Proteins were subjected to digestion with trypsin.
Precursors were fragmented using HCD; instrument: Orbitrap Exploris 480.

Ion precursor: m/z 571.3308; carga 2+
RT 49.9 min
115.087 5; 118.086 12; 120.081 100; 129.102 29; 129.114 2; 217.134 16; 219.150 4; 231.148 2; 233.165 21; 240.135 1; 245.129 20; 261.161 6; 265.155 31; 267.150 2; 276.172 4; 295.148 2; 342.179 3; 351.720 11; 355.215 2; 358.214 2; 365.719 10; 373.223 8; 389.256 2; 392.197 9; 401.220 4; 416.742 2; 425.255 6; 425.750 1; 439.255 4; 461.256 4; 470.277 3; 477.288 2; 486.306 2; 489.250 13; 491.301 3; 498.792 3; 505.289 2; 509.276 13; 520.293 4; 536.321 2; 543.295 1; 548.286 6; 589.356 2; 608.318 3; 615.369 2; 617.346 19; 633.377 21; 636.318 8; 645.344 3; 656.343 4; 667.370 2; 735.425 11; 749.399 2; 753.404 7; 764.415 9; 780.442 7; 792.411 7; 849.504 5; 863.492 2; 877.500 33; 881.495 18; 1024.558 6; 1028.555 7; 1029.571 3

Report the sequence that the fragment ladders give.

Precursor at m/z 571.3308 and 2+, hence neutral mass 1140.647 Da.

y-ion ladder, read starting at the C-terminus, from H2O plus a proton (19.018):
y1 118.086: +99.068 = V
y2 265.155: +147.069 = F
y4 509.276: +244.121 = a gap that may be F + P, or L/I + M (this step gives no order)
y5 656.343: +147.067 = F
y6 753.404: +97.061 = P
y7 881.495: +128.091 = K
y8 1028.555: +147.060 = F
MH+ minus the last y ion: 113.10 = L/I

We read the b series from the N-terminus, starting from a proton (1.007):
b2 261.161: +260.154 = a gap that may be F + L/I (this step gives no order)
b3 389.256: +128.095 = K
b4 486.306: +97.050 = P
b5 633.377: +147.071 = F
b7 877.500: +244.123 = a gap that may be F + P, or L/I + M (this step gives no order)
b8 1024.558: +147.058 = F
Spacing between the final b ion and MH+ minus water: 99.09 = V

That gives LFKPF<gap 244.123>FV; these steps do not settle the rest. L is written for L/I.

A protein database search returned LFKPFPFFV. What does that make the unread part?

244.123 = PF (calculated 244.121)
Peptide mass: 1140.637 Da (calculated).

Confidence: very strong, 99%
Peak assignments:
y1+ 118.09
immonium F 120.08
PF-CO internal 217.13
a2+ 233.17
PF internal 245.13
b2+ 261.16
y2+ 265.16
FK internal 276.17
PFP internal 342.18
b6++ 365.72
FKP internal 373.22
b3+ 389.26
FPF internal 392.20
b7++ 439.26
KPFP internal 470.28
b4+ 486.31
PFPF internal 489.25
y4+ 509.28
FKPF internal 520.29
b5-H2O+ 615.37
b5+ 633.38
PFPFF internal 636.32
y5+ 656.34
y6+ 753.40
a7+ 849.50
b7+ 877.50
y7+ 881.50
b8+ 1024.56
y8+ 1028.56